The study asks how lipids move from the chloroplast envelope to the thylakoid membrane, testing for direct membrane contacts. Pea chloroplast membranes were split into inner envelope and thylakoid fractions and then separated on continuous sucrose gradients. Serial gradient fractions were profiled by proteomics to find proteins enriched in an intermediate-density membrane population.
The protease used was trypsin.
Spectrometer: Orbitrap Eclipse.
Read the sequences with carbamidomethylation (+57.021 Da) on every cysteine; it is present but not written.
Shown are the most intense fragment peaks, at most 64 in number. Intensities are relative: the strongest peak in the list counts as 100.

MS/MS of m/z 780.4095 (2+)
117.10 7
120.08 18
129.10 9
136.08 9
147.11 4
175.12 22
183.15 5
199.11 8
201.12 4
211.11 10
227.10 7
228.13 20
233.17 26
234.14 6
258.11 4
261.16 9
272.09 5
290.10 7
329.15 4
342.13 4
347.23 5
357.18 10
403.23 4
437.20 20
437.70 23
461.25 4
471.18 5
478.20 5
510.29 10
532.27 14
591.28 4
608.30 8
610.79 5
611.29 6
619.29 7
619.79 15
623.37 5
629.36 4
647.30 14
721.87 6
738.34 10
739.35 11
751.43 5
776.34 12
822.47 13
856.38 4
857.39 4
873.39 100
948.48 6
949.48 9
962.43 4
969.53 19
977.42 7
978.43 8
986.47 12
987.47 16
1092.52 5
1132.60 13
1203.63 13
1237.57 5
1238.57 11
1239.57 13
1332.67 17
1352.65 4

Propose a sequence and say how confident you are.
VQEAYFAQLYLSK (0.99)

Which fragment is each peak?
228.13 b2, 969.53 y8, 120.08 imm. F, 1332.67 y11, 1132.60 y9, 1203.63 y10, 822.47 y7, 357.18 b3, 211.11 b2-NH3, 738.34 b6, 510.29 y4, 136.08 imm. Y, 129.10 y1-H2O, 234.14 y2, 721.87 y12-H2O²⁺, 623.37 y5, 751.43 y6, 347.23 y3, 329.15 int QEA, 403.23 y7-NH3²⁺, 591.28 b5, 147.11 y1
Apparently also in the isolation window: FLSM[Oxidation]KDPISSDIIPEDELDR (3+), giving 175.12 y1, 261.16 b2, 532.27 y4, 647.30 y5, 776.34 y6, 873.39 y7, 948.48 b8, 986.47 y8, 1237.57 b11